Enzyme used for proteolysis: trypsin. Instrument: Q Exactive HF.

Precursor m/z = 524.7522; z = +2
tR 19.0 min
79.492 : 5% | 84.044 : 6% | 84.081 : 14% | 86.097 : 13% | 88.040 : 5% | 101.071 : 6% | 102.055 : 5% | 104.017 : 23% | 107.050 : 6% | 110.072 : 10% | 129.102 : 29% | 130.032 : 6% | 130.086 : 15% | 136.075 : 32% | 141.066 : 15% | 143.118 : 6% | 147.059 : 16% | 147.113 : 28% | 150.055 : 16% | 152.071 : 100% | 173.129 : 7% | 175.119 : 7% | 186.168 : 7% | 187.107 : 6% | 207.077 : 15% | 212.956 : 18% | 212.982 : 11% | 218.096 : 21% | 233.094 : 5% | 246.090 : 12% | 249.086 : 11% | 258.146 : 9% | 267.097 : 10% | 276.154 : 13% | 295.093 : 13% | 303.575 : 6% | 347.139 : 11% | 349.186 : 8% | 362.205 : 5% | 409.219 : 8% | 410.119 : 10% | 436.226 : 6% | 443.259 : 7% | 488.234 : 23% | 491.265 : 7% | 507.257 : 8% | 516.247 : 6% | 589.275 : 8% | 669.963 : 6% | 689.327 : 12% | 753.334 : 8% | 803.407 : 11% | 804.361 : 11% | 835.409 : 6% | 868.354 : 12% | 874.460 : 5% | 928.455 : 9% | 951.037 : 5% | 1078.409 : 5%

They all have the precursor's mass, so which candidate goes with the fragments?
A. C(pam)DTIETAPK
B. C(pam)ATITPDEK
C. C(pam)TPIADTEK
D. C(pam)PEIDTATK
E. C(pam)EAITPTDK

Best fit: B

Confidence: very high, 99%
Peaks accounted for:
| m/z | ion |
|---|---|
| 147.11 | y1 |
| 276.15 | y2 |
| 488.23 | y4 |
| 589.28 | y5 |
| 803.41 | y7 |
| 874.46 | y8 |
| 246.09 | b2 |
| 347.14 | b3 |
| 129.10 | y1-H2O |
| 130.09 | y1-NH3 |
| 258.15 | y2-H2O |
| 147.06 | a1 |
| 218.10 | a2 |
| 84.04 | E-H2O immonium |
| 84.08 | K-NH3 immonium |
| 86.10 | L/I immonium |
| 88.04 | D immonium |
| 102.06 | E immonium |